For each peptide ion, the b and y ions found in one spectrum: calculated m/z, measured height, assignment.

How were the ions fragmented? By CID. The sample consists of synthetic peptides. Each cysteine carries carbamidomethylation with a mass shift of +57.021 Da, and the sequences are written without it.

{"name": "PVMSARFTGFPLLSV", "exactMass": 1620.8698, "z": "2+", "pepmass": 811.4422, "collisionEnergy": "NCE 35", "peakList": [[318.2024, 2, "y3"], [328.1689, 1, "b3"], [528.3392, 55, "y5"], [547.7762, 3, "b10++"], [596.3026, 15, "b11++"], [604.3453, 2, "y11++"], [642.3392, 4, "b6"], [652.8446, 66, "b12++"], [675.4076, 7, "y6"], [709.3867, 82, "b13++"], [713.3816, 2, "y13++"], [732.4291, 7, "y7"], [752.9027, 34, "b14++"], [762.9158, 1, "y14++"], [789.4076, 6, "b7"], [833.4767, 2, "y8"], [890.4553, 17, "b8"], [947.4767, 6, "b9"], [980.5452, 2, "y9"], [1094.5452, 100, "b10"], [1136.6462, 3, "y10"], [1207.6833, 2, "y11"], [1294.7155, 3, "y12"], [1304.6820, 10, "b12"], [1417.7661, 3, "b13"], [1425.7559, 3, "y13"]]}

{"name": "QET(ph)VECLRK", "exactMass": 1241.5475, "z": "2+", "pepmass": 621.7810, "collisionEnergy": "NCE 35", "peakList": [[258.1085, 5, "b2"], [288.6679, 2, "y4++"], [303.2139, 7, "y2"], [353.1892, 7, "y5++"], [402.7234, 34, "y6++"], [416.2980, 9, "y3"], [439.1225, 12, "b3"], [493.2305, 35, "y7++"], [538.1909, 8, "b4"], [548.7283, 27, "b8++"], [557.7518, 41, "y8++"], [576.3286, 100, "y4"], [667.2335, 10, "b5"], [705.3712, 98, "y5"], [804.4396, 38, "y6"], [985.4537, 10, "y7"], [1096.4493, 8, "b8"], [1114.4962, 2, "y8"]]}

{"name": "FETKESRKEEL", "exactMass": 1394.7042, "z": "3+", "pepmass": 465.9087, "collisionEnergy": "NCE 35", "peakList": [[277.1183, 9, "b2"], [381.2112, 56, "y6++"], [439.7220, 2, "b7++"], [445.7325, 2, "y7++"], [503.7694, 5, "b8++"], [506.2609, 2, "b4"], [509.7800, 6, "y8++"], [560.3038, 100, "y9++"], [568.2908, 3, "b9++"], [624.8251, 23, "y10++"], [632.8120, 18, "b10++"], [635.3035, 12, "b5"], [761.4152, 1, "y6"], [890.4578, 2, "y7"]]}

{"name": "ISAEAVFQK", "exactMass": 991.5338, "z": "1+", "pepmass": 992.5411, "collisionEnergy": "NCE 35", "peakList": [[401.2031, 6, "b4"], [422.2398, 100, "y3"], [472.2402, 10, "b5"], [521.3082, 37, "y4"], [571.3086, 35, "b6"], [592.3453, 54, "y5"], [718.3770, 33, "b7"], [721.3879, 30, "y6"], [792.4250, 35, "y7"], [846.4356, 55, "b8"], [879.4570, 10, "y8"]]}

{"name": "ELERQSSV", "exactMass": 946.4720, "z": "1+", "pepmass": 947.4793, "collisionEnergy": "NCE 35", "peakList": [[372.1765, 3, "b3"], [420.2089, 2, "y4"], [528.2776, 33, "b4"], [576.3100, 100, "y5"], [656.3362, 13, "b5"], [705.3526, 7, "y6"], [743.3682, 15, "b6"], [818.4366, 87, "y7"], [830.4003, 69, "b7"]]}

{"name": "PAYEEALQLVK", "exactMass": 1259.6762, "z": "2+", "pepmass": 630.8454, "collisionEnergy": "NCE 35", "peakList": [[246.1812, 7, "y2"], [332.1605, 19, "b3"], [359.2653, 15, "y3"], [461.2031, 31, "b4"], [487.3239, 29, "y4"], [546.8004, 6, "y9++"], [590.2457, 21, "b5"], [600.4079, 29, "y5"], [661.2828, 16, "b6"], [671.4450, 44, "y6"], [774.3668, 18, "b7"], [800.4876, 59, "y7"], [902.4254, 26, "b8"], [929.5302, 50, "y8"], [1015.5095, 23, "b9"], [1092.5935, 100, "y9"], [1114.5779, 23, "b10"], [1163.6306, 21, "y10"]]}

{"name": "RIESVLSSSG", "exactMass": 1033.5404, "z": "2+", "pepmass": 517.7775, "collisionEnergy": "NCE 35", "peakList": [[163.0713, 14, "y2"], [250.1034, 17, "y3"], [337.1354, 40, "y4"], [349.7134, 9, "b6++"], [393.2294, 29, "b7++"], [399.2350, 9, "b3"], [436.7455, 9, "b8++"], [450.2195, 43, "y5"], [480.2614, 60, "b9++"], [486.2671, 11, "b4"], [549.2878, 3, "y6"], [585.3355, 51, "b5"], [636.3199, 9, "y7"], [698.4196, 100, "b6"], [765.3625, 3, "y8"], [785.4516, 51, "b7"], [872.4836, 46, "b8"]]}

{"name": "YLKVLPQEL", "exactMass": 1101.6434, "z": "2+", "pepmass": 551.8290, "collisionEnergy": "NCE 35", "peakList": [[261.1445, 2, "y2"], [277.1547, 5, "b2"], [405.2496, 4, "b3"], [421.7604, 2, "b7++"], [486.2558, 100, "y4"], [504.3181, 6, "b4"], [599.3399, 7, "y5"], [617.4021, 66, "b5"], [698.4083, 5, "y6"], [714.4549, 1, "b6"], [826.5033, 14, "y7"], [842.5134, 13, "b7"], [939.5873, 1, "y8"], [971.5560, 5, "b8"]]}

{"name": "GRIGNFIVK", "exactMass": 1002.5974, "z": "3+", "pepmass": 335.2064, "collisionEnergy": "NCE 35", "peakList": [[147.1128, 10, "y1"], [180.1363, 10, "y3++"], [214.1299, 3, "b2"], [246.1812, 100, "y2"], [249.6428, 19, "b5++"], [253.6705, 39, "y4++"], [310.6920, 5, "y5++"], [323.1770, 55, "b6++"], [327.2139, 10, "b3"], [359.2653, 83, "y3"], [379.7190, 50, "b7++"], [384.2354, 6, "b4"], [395.7447, 4, "y7++"], [429.2532, 11, "b8++"], [473.7953, 1, "y8++"], [498.2783, 17, "b5"], [506.3337, 29, "y4"], [620.3766, 1, "y5"], [645.3467, 13, "b6"]]}

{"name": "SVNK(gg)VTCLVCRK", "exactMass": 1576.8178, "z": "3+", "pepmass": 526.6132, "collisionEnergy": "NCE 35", "peakList": [[187.1077, 3, "b2"], [272.1479, 2, "b4++"], [418.2175, 2, "y6++"], [463.2446, 3, "y3"], [468.7413, 4, "y7++"], [508.7633, 6, "b8++"], [518.2755, 9, "y8++"], [562.3130, 2, "y4"], [639.3445, 7, "y9++"], [642.3569, 1, "b5"], [675.3970, 1, "y5"], [696.3660, 100, "y10++"]]}

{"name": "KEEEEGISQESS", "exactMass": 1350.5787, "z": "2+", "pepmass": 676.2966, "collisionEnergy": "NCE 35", "peakList": [[258.1448, 2, "b2"], [322.1245, 7, "y3"], [351.6507, 3, "b6++"], [387.1874, 4, "b3"], [450.1831, 3, "y4"], [515.7380, 4, "b9++"], [516.2300, 10, "b4"], [537.2151, 52, "y5"], [580.2593, 22, "b10++"], [623.7753, 49, "b11++"], [645.2726, 19, "b5"], [650.2991, 5, "y6"], [702.2941, 3, "b6"], [707.3206, 9, "y7"], [815.3781, 100, "b7"], [836.3632, 8, "y8"], [902.4102, 15, "b8"], [965.4058, 5, "y9"], [1030.4688, 20, "b9"], [1094.4484, 1, "y10"], [1159.5114, 19, "b10"]]}

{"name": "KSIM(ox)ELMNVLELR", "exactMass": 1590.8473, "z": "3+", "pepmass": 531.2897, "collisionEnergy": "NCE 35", "peakList": [[175.1190, 12, "y1"], [209.1264, 1, "y3++"], [216.1343, 1, "b2"], [238.6305, 2, "b4++"], [265.6685, 9, "y4++"], [288.2030, 100, "y2"], [303.1518, 3, "b5++"], [315.2027, 7, "y5++"], [329.2183, 5, "b3"], [359.6938, 11, "b6++"], [372.2242, 18, "y6++"], [417.2456, 66, "y3"], [425.2141, 16, "b7++"], [437.7444, 7, "y7++"], [476.2537, 9, "b4"], [482.2355, 41, "b8++"], [558.8077, 2, "y9++"], [588.3118, 36, "b10++"], [605.2963, 12, "b5"], [629.3981, 16, "y5"], [632.3254, 3, "y10++"], [652.8331, 19, "b11++"], [688.8674, 5, "y11++"], [709.3751, 11, "b12++"], [718.3804, 20, "b6"], [732.3835, 20, "y12++"], [743.4410, 26, "y6"], [849.4209, 17, "b7"], [874.4815, 4, "y7"], [963.4638, 18, "b8"], [1062.5322, 6, "b9"]]}

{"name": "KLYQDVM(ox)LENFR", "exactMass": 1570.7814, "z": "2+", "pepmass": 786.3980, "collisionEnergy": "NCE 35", "peakList": [[322.1874, 10, "y2"], [405.2496, 20, "b3"], [436.2303, 50, "y3"], [565.2729, 50, "y4"], [648.3351, 70, "b5"], [665.8085, 20, "y10++"], [678.3569, 60, "y5"], [722.3505, 20, "y11++"], [747.4036, 40, "b6"], [825.3923, 70, "y6"], [894.4390, 10, "b7"], [924.4608, 100, "y7"], [1007.5230, 10, "b8"], [1039.4877, 100, "y8"], [1136.5657, 30, "b9"], [1167.5463, 60, "y9"], [1330.6096, 90, "y10"], [1443.6937, 30, "y11"]]}